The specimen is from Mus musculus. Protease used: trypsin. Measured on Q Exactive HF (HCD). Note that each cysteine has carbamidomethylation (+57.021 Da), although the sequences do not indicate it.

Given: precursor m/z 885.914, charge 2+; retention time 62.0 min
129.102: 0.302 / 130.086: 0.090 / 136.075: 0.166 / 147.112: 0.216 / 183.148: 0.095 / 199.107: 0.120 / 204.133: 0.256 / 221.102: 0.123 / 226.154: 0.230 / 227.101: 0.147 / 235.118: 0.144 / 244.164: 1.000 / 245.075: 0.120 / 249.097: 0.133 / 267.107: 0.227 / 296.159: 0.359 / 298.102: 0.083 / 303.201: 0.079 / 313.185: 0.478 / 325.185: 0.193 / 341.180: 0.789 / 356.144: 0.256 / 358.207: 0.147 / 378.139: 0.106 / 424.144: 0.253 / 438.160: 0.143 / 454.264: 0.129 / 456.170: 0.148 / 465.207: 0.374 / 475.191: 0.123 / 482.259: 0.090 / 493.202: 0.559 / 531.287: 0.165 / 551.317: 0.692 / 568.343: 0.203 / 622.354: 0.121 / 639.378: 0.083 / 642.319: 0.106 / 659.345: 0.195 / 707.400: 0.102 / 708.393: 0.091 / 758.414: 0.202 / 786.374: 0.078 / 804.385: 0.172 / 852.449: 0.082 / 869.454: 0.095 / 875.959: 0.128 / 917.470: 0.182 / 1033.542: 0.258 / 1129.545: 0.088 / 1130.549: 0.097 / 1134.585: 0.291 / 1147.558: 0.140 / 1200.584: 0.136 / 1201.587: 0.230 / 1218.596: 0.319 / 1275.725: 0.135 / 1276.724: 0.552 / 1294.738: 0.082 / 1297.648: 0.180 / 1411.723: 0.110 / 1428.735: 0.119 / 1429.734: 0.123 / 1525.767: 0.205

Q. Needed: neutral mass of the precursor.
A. 1769.813 Da, which is the difference m/z − 1.00728 multiplied by 2.

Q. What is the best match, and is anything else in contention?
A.
#1 EDAGTYTFQVQNNVGK (prob. 99%)

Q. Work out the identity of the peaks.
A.
* 129.102 = y1-H2O
* 130.086 = y1-NH3
* 136.075 = Y immonium
* 147.112 = y1
* 204.133 = y2
* 245.075 = b2
* 298.102 = b3-H2O
* 303.201 = y3
* 456.170 = b5-H2O
* 531.287 = y5
* 642.319 = y6-NH3
* 659.345 = y6
* 758.414 = y7
* 1033.542 = y9
* 1134.585 = y10
* 1297.648 = y11

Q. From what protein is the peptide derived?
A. Titin (Ttn, A2ASS6), residues 6657 to 6672.